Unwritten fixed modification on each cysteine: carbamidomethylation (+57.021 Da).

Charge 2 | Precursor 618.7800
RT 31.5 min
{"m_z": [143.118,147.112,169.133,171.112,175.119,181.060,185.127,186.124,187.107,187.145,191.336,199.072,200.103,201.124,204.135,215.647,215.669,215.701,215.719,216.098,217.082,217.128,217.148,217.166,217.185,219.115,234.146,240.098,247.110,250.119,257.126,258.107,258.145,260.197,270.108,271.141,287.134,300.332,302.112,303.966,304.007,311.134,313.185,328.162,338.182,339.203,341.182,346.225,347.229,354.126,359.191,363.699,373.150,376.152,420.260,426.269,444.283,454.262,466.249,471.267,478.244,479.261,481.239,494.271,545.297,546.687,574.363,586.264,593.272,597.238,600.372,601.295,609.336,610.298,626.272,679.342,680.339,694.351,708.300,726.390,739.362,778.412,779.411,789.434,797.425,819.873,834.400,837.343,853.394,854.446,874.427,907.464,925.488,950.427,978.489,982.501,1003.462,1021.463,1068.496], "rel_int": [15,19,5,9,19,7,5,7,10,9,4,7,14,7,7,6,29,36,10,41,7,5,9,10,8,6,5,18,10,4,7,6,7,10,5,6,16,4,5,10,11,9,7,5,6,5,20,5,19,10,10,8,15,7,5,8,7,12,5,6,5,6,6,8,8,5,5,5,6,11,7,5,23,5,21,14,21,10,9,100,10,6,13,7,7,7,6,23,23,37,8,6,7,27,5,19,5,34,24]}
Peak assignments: 175.12 is y1, 478.24 is y4, 593.27 is y5, 708.30 is y6, 837.34 is y7, 950.43 is y8, 1021.46 is y9, 216.10 is b2, 287.13 is b3, 1003.46 is y9-H2O, 199.07 is b2-NH3, 270.11 is b3-NH3, 626.27 is b6-H2O
Peptide call: SQALEDDATMR
Estimated probability: 0.99
PTMs: none
Molecular formula: C48H81N15O21S
Precursor mass error: +0.2 ppm
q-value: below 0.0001
Protein's organism: Bos taurus
Neutral mass: 1235.545 Da
Order not fixed by the main ion series: S1-Q2, A8-M10
Further peaks fit a co-eluting peptide: AALGAGAPSAPQAR (2+), giving 313.19 is b4, 471.27 is y4, 609.34 is b8, 726.39 is y7, 797.43 is y8, 854.45 is y9, 925.49 is y10, 982.50 is y11

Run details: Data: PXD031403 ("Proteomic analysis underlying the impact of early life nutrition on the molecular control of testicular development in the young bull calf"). Source species: Bos taurus. Sample conditions: material: testes parenchyma. Digestion was done with trypsin. MS/MS on Q Exactive, fragmentation by HCD.